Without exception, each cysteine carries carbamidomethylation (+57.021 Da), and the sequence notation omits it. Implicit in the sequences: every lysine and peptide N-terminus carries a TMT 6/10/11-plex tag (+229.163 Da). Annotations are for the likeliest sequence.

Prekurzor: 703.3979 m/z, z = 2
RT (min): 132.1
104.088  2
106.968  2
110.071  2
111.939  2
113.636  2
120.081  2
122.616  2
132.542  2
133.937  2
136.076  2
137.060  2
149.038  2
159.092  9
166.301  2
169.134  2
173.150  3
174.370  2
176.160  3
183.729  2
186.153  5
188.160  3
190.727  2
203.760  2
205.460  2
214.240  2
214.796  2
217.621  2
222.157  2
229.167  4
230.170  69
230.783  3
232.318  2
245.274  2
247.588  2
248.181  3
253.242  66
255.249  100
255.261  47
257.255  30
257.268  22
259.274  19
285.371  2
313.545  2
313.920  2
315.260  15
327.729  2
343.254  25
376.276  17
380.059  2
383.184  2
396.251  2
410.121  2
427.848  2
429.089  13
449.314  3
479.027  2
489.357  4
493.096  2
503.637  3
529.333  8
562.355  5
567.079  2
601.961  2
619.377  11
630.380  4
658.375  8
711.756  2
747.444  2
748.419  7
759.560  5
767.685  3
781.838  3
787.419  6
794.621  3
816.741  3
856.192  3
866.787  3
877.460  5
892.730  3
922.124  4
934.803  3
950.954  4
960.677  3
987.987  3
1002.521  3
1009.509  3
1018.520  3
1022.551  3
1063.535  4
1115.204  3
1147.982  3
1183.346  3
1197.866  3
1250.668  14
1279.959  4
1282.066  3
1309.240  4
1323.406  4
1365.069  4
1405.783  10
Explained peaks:
- imm W, 159.092
- tag ion, 230.170
- a1, 315.260
- b1, 343.254
- y1, 376.276
- b2, 529.333
- y2, 562.355
- y3, 619.377
- a3, 630.380
- b3, 658.375
- y4, 748.419
- b4, 787.419
- y5, 877.460
- y6, 1063.535
- precursor, 1405.783
Candidate peptides:
#1 LWEEGWK (0.99)
PTMs: only the fixed ones
Theoretical neutral mass: 1404.7807 Da
Mass error: +0.4 ppm
Cleavages seen: 6 of 6
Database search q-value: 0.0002
Protein match: 5'-3' exoribonuclease (A0A3Q2DAQ1)
Species: Cyprinodon variegatus
Neutral mass: 1404.781 Da

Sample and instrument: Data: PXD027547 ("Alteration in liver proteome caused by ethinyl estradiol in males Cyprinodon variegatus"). This sample is of Cyprinodon variegatus origin. Experimental condition: run type: fraction series; material: liver; sex: male; TMT mix: 5 ethinyl estradiol 100 ng/L pools and 5 solvent control (DMSO) pools; time: 7 days exposure. Proteins were subjected to digestion with trypsin. Measurements were performed with LTQ Orbitrap Elite as the instrument.